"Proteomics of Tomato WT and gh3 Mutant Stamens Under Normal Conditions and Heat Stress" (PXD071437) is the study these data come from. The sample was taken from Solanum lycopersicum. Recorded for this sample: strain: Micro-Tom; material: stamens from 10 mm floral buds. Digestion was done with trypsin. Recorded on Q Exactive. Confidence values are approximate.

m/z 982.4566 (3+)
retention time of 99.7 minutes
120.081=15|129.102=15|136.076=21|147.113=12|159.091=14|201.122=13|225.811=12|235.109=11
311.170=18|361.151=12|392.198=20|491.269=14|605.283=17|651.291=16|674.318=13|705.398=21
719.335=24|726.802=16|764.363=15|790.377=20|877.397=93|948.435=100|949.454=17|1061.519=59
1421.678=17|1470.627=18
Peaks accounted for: 120.08 is immonium F, 129.10 is y1-H2O, 147.11 is y1, 201.12 is SI internal, 235.11 is b2, 361.15 is b4-H2O, 605.28 is y5, 674.32 is b7-H2O, 719.34 is y6, 790.38 is y7, 877.40 is y8, 948.44 is y9, 1061.52 is y10, 1470.63 is b15
Possible identities:
#1 SFGSIAESAADGTEM[Oxidation]LSTLLASANSDQQK (prob. 90%)
Modified residues: oxidation on M15
Precursor error: -4.3 ppm
Share of listed intensity explained: 68%
Cleavages seen: 9 of 28
Protein: Polyadenylate-binding protein (A0A3Q7JGW9)
Protein positions: 513-541
Observed mass: 2944.348 Da